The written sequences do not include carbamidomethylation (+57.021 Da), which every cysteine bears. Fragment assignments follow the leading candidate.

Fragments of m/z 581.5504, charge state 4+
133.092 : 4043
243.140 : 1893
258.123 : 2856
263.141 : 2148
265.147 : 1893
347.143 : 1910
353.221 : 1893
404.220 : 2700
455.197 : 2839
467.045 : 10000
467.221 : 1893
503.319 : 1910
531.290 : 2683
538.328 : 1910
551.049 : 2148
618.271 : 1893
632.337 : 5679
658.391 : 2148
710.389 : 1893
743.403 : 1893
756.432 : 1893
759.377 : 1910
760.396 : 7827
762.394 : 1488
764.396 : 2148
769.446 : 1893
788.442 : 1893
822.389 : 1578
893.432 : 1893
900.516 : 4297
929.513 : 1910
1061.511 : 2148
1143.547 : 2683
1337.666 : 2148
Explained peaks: 760.40: y6+ | 632.34: y5+ | 404.22: y3+ | 764.40: b6+ | 1061.51: b9-H2O+ | 893.43: b7+
Putative peptide: VKFYPEEVSEELIQEVTQR, probable
Elemental formula: C104H163N25O35 | Precursor mass error: -0.8 ppm | Protein's organism: Opisthorchis viverrini | Precursor neutral mass: 2322.172 Da

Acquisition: The specimen is from Opisthorchis viverrini. Sample conditions: material: extracellular vesicles pelleting at 15,000 g (microvesicles); extract: EV cargo (luminal) proteins. For digestion, trypsin was used. Measured on TripleTOF 6600.